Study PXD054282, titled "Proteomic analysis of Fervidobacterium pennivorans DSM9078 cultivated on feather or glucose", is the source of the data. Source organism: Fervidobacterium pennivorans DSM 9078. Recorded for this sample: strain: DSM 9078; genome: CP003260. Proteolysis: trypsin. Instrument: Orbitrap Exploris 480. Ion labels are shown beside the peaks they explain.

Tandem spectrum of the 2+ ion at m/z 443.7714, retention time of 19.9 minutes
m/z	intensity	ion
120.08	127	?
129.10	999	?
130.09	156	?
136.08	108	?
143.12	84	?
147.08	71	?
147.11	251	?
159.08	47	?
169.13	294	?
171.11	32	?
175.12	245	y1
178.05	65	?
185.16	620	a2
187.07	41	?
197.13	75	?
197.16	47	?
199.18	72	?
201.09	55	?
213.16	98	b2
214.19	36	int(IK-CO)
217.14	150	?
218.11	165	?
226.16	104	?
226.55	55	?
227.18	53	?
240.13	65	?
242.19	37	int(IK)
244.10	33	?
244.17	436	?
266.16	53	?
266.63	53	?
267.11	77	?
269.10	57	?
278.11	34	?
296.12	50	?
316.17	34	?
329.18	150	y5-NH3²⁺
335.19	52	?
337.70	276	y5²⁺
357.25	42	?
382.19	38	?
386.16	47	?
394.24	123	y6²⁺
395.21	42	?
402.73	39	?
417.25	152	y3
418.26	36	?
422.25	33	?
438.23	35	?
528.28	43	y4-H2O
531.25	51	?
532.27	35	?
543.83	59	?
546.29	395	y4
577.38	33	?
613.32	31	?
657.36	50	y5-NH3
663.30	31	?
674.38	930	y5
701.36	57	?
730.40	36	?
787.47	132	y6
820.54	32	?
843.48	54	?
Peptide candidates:
#1 VIKELER (leaning)
#2 VIKEIER (doubtful)
These differ only by I and L, which have the same mass.
Observed mass: 885.528 Da